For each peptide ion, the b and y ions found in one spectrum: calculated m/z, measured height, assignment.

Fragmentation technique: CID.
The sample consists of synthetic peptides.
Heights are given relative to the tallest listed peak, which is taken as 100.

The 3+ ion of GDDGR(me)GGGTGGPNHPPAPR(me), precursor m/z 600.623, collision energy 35
189.135 : 1 <y1> | 227.642 : 3 <y4++> | 276.169 : 24 <y5++> | 286.187 : 3 <y2> | 343.646 : 1 <b8++>
345.104 : 3 <b4> | 357.224 : 2 <y3> | 394.170 : 4 <b9++> | 401.720 : 1 <y7++> | 422.681 : 2 <b10++>
450.246 : 3 <y8++> | 454.277 : 22 <y4> | 478.757 : 3 <y9++> | 499.718 : 19 <b12++> | 507.267 : 8 <y10++>
515.221 : 4 <b5> | 551.330 : 100 <y5> | 556.739 : 4 <b13++> | 557.791 : 2 <y11++> | 586.302 : 7 <y12++>
614.813 : 5 <y13++> | 625.269 : 39 <b14++> | 643.323 : 6 <y14++> | 673.795 : 5 <b15++> | 688.389 : 5 <y6>
757.840 : 4 <b17++> | 787.333 : 5 <b9> | 802.432 : 2 <y7> | 806.367 : 2 <b18++> | 814.406 : 1 <y17++>
844.354 : 3 <b10> | 899.485 : 1 <y8> | 901.376 : 6 <b11> | 956.506 : 1 <y9> | 998.429 : 1 <b12>
1013.528 : 2 <y10> | 1112.472 : 8 <b13> | 1249.530 : 6 <b14>

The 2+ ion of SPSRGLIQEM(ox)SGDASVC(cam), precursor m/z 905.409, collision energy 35
278.117 : 8 <y2> | 365.149 : 4 <y3> | 428.225 : 9 <b4> | 436.186 : 6 <y4> | 485.247 : 4 <b5>
551.213 : 1 <y5> | 558.279 : 1 <b10++> | 598.331 : 19 <b6> | 601.795 : 2 <b11++> | 608.234 : 7 <y6>
630.306 : 7 <b12++> | 687.820 : 9 <b13++> | 695.266 : 12 <y7> | 711.415 : 82 <b7> | 723.338 : 22 <b14++>
766.854 : 49 <b15++> | 769.851 : 7 <y14++> | 813.367 : 14 <y15++> | 816.388 : 100 <b16++> | 839.473 : 39 <b8>
842.302 : 24 <y8> | 861.893 : 14 <y16++> | 968.516 : 20 <b9> | 971.344 : 10 <y9> | 1099.403 : 39 <y10>
1115.551 : 22 <b10> | 1202.583 : 9 <b11> | 1212.487 : 13 <y11> | 1259.605 : 3 <b12> | 1374.632 : 23 <b13>
1382.593 : 4 <y13> | 1445.669 : 24 <b14> | 1532.701 : 17 <b15> | 1538.694 : 1 <y14> | 1631.769 : 7 <b16>

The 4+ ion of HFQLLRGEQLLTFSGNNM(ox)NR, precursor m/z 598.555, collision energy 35
289.162 : 13 <y2> | 332.645 : 10 <y5++> | 361.156 : 10 <y6++> | 404.672 : 29 <y7++> | 413.193 : 6 <b3>
436.197 : 10 <y3> | 445.923 : 13 <b11+++> | 478.206 : 35 <y8++> | 479.605 : 68 <b12+++> | 526.277 : 3 <b4>
528.730 : 35 <y9++> | 550.240 : 19 <y4> | 555.296 : 13 <b9++> | 557.639 : 87 <b14+++> | 576.646 : 10 <b15+++>
585.272 : 26 <y10++> | 611.838 : 45 <b10++> | 614.660 : 6 <b16+++> | 652.674 : 16 <b17+++> | 664.283 : 26 <y5>
668.380 : 81 <b11++> | 701.686 : 19 <b18+++> | 718.904 : 100 <b12++> | 721.305 : 48 <y6> | 739.701 : 6 <b19+++>
792.438 : 39 <b13++> | 808.337 : 39 <y7> | 835.954 : 19 <b14++> | 864.465 : 10 <b15++> | 955.405 : 13 <y8>
1056.453 : 6 <y9>

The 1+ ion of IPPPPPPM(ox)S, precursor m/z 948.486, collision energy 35
350.138 : 4 <y3> | 447.191 : 6 <y4> | 544.244 : 51 <y5> | 641.296 : 11 <y6> | 738.349 : 100 <y7>
835.402 : 10 <y8> | 843.443 : 2 <b8>

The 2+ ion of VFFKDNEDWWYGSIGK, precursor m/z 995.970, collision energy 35
317.218 : 4 <y3> | 394.213 : 5 <b3> | 404.250 : 6 <y4> | 461.272 : 25 <y5> | 522.307 : 4 <b4>
620.785 : 3 <y10++> | 624.335 : 44 <y6> | 637.334 : 17 <b5> | 684.306 : 1 <b10++> | 735.320 : 2 <y12++>
751.377 : 7 <b6> | 765.838 : 4 <b11++> | 794.349 : 2 <b12++> | 799.368 : 45 <y13++> | 810.414 : 44 <y7>
837.865 : 1 <b13++> | 872.902 : 100 <y14++> | 880.420 : 16 <b7> | 894.407 : 2 <b14++> | 922.918 : 3 <b15++>
946.436 : 23 <y15++> | 1111.521 : 33 <y9> | 1181.526 : 18 <b9> | 1240.563 : 15 <y10> | 1354.606 : 33 <y11>
1367.605 : 23 <b10> | 1469.633 : 57 <y12> | 1530.669 : 16 <b11> | 1587.690 : 3 <b12> | 1597.728 : 8 <y13>
1674.722 : 5 <b13> | 1744.797 : 4 <y14> | 1787.806 : 8 <b14> | 1844.828 : 2 <b15>

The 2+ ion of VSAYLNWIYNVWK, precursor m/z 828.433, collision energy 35
258.145 : 1 <b3> | 333.192 : 40 <y2> | 421.208 : 6 <b4> | 432.261 : 13 <y3> | 534.292 : 16 <b5>
546.303 : 55 <y4> | 618.332 : 3 <y9++> | 648.335 : 16 <b6> | 699.864 : 10 <y10++> | 709.367 : 100 <y5>
735.382 : 20 <y11++> | 778.898 : 4 <y12++> | 822.451 : 37 <y6> | 834.414 : 2 <b7> | 947.499 : 19 <b8>
1008.530 : 58 <y7> | 1110.562 : 15 <b9> | 1122.573 : 94 <y8> | 1224.605 : 11 <b10> | 1235.657 : 36 <y9>
1323.673 : 33 <b11> | 1398.720 : 10 <y10> | 1469.758 : 4 <y11> | 1509.753 : 10 <b12>

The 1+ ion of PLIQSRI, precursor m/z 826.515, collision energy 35
288.203 : 5 <y2> | 324.228 : 10 <b3> | 375.235 : 4 <y3> | 452.287 : 24 <b4> | 503.294 : 7 <y4>
539.319 : 13 <b5> | 616.378 : 11 <y5> | 695.420 : 100 <b6> | 729.462 : 6 <y6>

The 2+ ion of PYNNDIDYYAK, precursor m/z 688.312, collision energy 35
218.150 : 7 <y2> | 261.123 : 15 <b2> | 330.155 : 2 <y5++> | 375.166 : 15 <b3> | 381.213 : 18 <y3>
386.697 : 2 <y6++> | 444.211 : 3 <y7++> | 489.209 : 10 <b4> | 501.232 : 3 <y8++> | 544.277 : 55 <y4>
558.254 : 7 <y9++> | 604.236 : 32 <b5> | 639.786 : 9 <y10++> | 659.304 : 43 <y5> | 717.320 : 4 <b6>
772.388 : 58 <y6> | 832.347 : 37 <b7> | 887.415 : 30 <y7> | 995.411 : 7 <b8> | 1001.457 : 25 <y8>
1115.500 : 100 <y9> | 1158.474 : 6 <b9> | 1229.511 : 7 <b10> | 1278.564 : 18 <y10>

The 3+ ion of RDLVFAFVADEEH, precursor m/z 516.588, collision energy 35
156.077 : 3 <y1> | 272.135 : 1 <b2> | 285.119 : 2 <y2> | 300.617 : 1 <y5++> | 316.182 : 1 <b5++>
350.151 : 12 <y6++> | 351.700 : 11 <b6++> | 385.219 : 4 <b3> | 414.162 : 6 <y3> | 423.685 : 13 <y7++>
425.235 : 31 <b7++> | 459.204 : 7 <y8++> | 474.769 : 100 <b8++> | 484.288 : 8 <b4> | 510.287 : 1 <b9++>
529.189 : 34 <y4> | 532.738 : 2 <y9++> | 567.801 : 5 <b10++> | 582.272 : 5 <y10++> | 600.226 : 83 <y5>
631.356 : 9 <b5> | 632.322 : 9 <b11++> | 638.814 : 2 <y11++> | 696.328 : 3 <y12++> | 696.843 : 8 <b12++>
699.294 : 19 <y6> | 702.393 : 21 <b6> | 846.363 : 6 <y7> | 849.462 : 29 <b7> | 917.400 : 1 <y8>
948.530 : 2 <b8>

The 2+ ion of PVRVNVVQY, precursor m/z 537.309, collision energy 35
182.081 : 8 <y1> | 283.674 : 1 <b5++> | 310.140 : 18 <y2> | 333.208 : 8 <b6++> | 353.230 : 5 <b3>
382.742 : 15 <b7++> | 409.208 : 9 <y3> | 446.772 : 100 <b8++> | 452.298 : 4 <b4> | 508.277 : 3 <y4>
566.341 : 5 <b5> | 665.409 : 31 <b6> | 721.388 : 2 <y6> | 764.478 : 63 <b7> | 877.489 : 2 <y7>
892.536 : 14 <b8>

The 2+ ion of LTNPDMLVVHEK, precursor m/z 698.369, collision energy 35
215.139 : 2 <b2> | 276.155 : 4 <y2> | 329.182 : 4 <b3> | 413.214 : 12 <y3> | 485.755 : 3 <y8++>
512.283 : 20 <y4> | 534.281 : 21 <y9++> | 541.262 : 6 <b5> | 591.303 : 100 <y10++> | 611.351 : 15 <y5>
625.316 : 3 <b11++> | 641.827 : 19 <y11++> | 672.302 : 4 <b6> | 724.435 : 10 <y6> | 785.386 : 5 <b7>
855.476 : 15 <y7> | 884.455 : 5 <b8> | 970.503 : 6 <y8> | 983.523 : 5 <b9> | 1067.555 : 92 <y9>
1120.582 : 8 <b10> | 1181.598 : 16 <y10> | 1249.625 : 5 <b11>

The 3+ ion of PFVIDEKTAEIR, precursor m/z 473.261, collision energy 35
175.119 : 2 <y1> | 245.128 : 14 <b2> | 288.203 : 23 <y2> | 295.169 : 3 <y5++> | 344.197 : 12 <b3>
359.216 : 9 <y6++> | 415.226 : 25 <b7++> | 417.246 : 8 <y3> | 423.738 : 66 <y7++> | 457.281 : 10 <b4>
481.251 : 5 <y8++> | 488.283 : 13 <y4> | 501.269 : 1 <b9++> | 537.793 : 22 <y9++> | 565.790 : 4 <b10++>
572.308 : 52 <b5> | 587.327 : 100 <y10++> | 589.330 : 31 <y5> | 660.862 : 21 <y11++> | 701.350 : 9 <b6>
717.425 : 1 <y6> | 829.445 : 4 <b7> | 961.495 : 1 <y8>